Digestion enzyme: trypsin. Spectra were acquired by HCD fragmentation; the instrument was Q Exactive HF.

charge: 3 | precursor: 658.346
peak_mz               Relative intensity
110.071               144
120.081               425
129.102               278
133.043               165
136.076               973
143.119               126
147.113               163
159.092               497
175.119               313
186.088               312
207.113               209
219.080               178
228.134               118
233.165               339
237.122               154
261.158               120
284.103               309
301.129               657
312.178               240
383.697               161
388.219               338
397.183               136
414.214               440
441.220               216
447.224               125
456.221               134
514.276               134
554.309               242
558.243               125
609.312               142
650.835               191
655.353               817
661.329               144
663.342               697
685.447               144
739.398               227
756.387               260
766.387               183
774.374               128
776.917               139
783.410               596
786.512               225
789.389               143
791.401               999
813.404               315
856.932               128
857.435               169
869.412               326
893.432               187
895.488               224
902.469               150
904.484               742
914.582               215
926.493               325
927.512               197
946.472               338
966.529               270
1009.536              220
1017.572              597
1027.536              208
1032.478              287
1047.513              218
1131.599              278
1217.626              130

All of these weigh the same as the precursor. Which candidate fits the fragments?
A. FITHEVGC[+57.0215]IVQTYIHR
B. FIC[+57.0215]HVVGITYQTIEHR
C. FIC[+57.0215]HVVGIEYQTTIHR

Option: B; peptide: FIC[+57.0215]HVVGITYQTIEHR.

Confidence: high, 90%
Peak annotations:
- y1 +R, 175.119
- y2 +H, 312.178
- y3 +E, 441.220
- y4 +I, 554.309
- y5 +T, 655.353
- y6 +Q, 783.410
- y7 +Y, 946.472
- y8 +T, 1047.513
- y10 +GI, 1217.626
- y10^2+, 609.312
- y13^2+ +HVV, 776.917
- y14^2+ +C[+57.0215], 856.932
- b2 +FI, 261.158
- b4 +C[+57.0215]H, 558.243
- b6 +VV, 756.387
- b7 +G, 813.404
- b8 +I, 926.493
- b9 +T, 1027.536
- b9^2+, 514.276
- y6-NH3, 766.387
- y6-NH3^2+, 383.697
- b9-H2O, 1009.536
- b11-H2O^2+, 650.835
- a2, 233.165
- imm(H), 110.071
- imm(F), 120.081
- imm(C(cam)), 133.043
- imm(Y), 136.076
- y14^2+ isotope, 857.435